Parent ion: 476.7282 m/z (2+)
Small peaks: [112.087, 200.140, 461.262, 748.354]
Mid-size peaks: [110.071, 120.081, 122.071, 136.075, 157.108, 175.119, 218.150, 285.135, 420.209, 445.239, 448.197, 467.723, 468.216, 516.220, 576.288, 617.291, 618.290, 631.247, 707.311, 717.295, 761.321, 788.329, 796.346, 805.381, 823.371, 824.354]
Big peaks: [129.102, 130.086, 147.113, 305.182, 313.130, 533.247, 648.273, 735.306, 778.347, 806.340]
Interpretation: RFGGDDSAK, 0.99
PTMs: none | Elemental formula: C39H61N13O15 | Monoisotopic mass: 951.4410 Da | Bonds covered: 5 of 8 | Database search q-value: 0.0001 | Species: Dehalobacter restrictus | Precursor neutral mass: 951.442 Da
Fragment matches: 147.11 y1, 218.15 y2, 305.18 y3, 420.21 y4, 796.35 y8, 533.25 b5, 648.27 b6, 735.31 b7, 806.34 b8, 129.10 y1-H2O, 130.09 y1-NH3, 200.14 y2-H2O, 516.22 b5-NH3, 631.25 b6-NH3, 717.30 b7-H2O, 788.33 b8-H2O, 707.31 a7, 778.35 a8, 467.72 precursor-H2O++, 468.22 precursor-NH3++, 112.09 imm R-NH3, 120.08 imm F

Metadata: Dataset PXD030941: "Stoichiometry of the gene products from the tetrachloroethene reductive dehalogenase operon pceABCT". The biological material was derived from Dehalobacter restrictus. Protease for the digest: trypsin. Instrument and fragmentation method: Orbitrap Exploris 480, HCD.